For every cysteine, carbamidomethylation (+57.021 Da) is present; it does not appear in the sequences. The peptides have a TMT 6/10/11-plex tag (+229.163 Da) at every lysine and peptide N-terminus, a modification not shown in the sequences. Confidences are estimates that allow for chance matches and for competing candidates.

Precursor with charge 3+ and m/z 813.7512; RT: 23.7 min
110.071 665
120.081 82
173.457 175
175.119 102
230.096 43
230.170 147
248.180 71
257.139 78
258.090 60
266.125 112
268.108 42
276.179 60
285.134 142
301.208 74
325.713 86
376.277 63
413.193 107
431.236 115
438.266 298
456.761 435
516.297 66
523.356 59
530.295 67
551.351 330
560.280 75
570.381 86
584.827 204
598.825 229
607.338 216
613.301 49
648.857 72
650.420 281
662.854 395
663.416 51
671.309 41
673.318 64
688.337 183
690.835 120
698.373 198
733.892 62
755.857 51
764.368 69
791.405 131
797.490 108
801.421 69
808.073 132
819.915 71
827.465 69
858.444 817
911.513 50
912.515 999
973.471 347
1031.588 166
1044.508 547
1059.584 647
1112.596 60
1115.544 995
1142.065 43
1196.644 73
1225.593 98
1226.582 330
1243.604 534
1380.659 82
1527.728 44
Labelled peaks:
175.12  y1 +R
431.24  y3 +QQ
560.28  y4 +E
688.34  y5 +Q
801.42  y6 +I
858.44  y7 +G
973.47  y8 +D
1044.51  y9 +A
1115.54  y10 +A
1243.60  y11 +Q
1380.66  y12 +H
690.84  y12^2+
1527.73  y13 +F
764.37  y13^2+
301.21  b1 +A
438.27  b2 +H
551.35  b3 +I
276.18  b3^2+
650.42  b4 +V
325.71  b4^2+
797.49  b5 +F
912.52  b6 +D
456.76  b6^2+
1059.58  b7 +F
530.30  b7^2+
1196.64  b8 +H
598.83  b8^2+
662.85  b9^2+ +Q
698.37  b10^2+ +A
733.89  b11^2+ +A
791.41  b12^2+ +D
819.92  b13^2+ +G
671.31  y5-17
1225.59  y11-18
1226.58  y11-17
613.30  y11-18^2+
755.86  y13-17^2+
523.36  a3
1031.59  a7
808.07  precursor-17^3+
257.14  FH-28 internal
266.13  HQ internal
285.13  FH internal
413.19  FHQ internal
110.07  imm(H)
120.08  imm(F)
230.17  intact tag
Top hit: AHIVFDFHQAADGIQEQQR
P(correct): 99%
Modified residues: only the fixed ones | Formula: C105[13C]4H164N31[15N]O32 | Precursor mass error: +1.0 ppm | Backbone bonds with an ion: 17 of 18 | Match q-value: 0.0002 | Protein's organism: Homo sapiens | Observed mass: 2438.232 Da | Order not shown by the fragments: none

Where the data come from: The sample was taken from Homo sapiens. Enzyme: trypsin. Instrument = Orbitrap Fusion; fragmentation = HCD.